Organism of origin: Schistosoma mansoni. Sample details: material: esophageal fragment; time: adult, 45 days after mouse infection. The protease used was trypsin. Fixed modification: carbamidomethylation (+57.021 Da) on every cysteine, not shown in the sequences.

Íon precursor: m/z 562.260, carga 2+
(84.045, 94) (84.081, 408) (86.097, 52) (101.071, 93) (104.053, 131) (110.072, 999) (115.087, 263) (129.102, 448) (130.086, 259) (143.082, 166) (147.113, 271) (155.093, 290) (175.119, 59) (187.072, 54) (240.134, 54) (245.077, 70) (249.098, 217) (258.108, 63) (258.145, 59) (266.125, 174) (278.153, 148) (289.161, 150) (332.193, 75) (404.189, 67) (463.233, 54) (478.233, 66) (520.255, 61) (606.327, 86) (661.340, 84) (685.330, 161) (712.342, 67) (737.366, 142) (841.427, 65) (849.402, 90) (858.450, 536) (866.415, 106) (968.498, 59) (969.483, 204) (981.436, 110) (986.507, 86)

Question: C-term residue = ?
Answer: Lysine (K)

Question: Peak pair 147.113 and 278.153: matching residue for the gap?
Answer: Observed difference: 131.040. Matching residue: methionine (M). Residue mass: 131.040.

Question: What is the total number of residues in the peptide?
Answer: It has 10 residues.

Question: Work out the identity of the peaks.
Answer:
147.11  y(1) +K
278.15  y(2) +M
478.23  y(4) +AE
606.33  y(5) +K
737.37  y(6) +M
866.42  y(7) +E
981.44  y(8) +D
143.08  b(2) +AA
258.11  b(3) +D
129.10  y(1)-H2O
130.09  y(1)-NH3
115.09  a(2)
84.05  immonium E-H2O
84.08  immonium K-NH3
104.05  immonium M

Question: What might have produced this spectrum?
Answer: AADEMKAEMK - 0.99